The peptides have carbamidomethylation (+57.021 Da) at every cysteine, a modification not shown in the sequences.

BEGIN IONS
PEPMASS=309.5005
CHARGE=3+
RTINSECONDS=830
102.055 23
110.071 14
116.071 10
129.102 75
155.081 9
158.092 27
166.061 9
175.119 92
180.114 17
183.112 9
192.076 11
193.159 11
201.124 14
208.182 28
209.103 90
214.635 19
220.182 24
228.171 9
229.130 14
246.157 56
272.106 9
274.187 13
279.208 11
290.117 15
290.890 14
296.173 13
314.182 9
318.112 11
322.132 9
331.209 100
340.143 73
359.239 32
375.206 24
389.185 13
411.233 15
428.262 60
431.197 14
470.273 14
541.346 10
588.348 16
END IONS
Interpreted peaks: 175.119 = y1+ +R | 246.157 = y2+ +A | 359.239 = y3+ +L | 209.103 = b2+ +AH | 340.143 = b3+ +M | 158.092 = y1-NH3+ | 229.130 = y2-NH3+ | 470.273 = y4-H2O+ | 322.132 = b3-H2O+ | 102.055 = imm. E | 110.071 = imm. H
Proposed peptides:
1) AHMVELAR | 0.99
Modified residues: none; Calculated monoisotopic mass: 925.4804 Da; Share of listed intensity explained: 43%; Cleavages seen: 5 of 7; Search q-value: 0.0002; Order taken from the database: A1-H2, V4-E5

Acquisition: The sample originates from Vibrio cholerae O1 biovar El Tor str. N16961. Sample details: strain: N16961; material: membrane fraction; fraction: gel band 10. The peptides result from digestion with trypsin. Spectra from Orbitrap Fusion Lumos.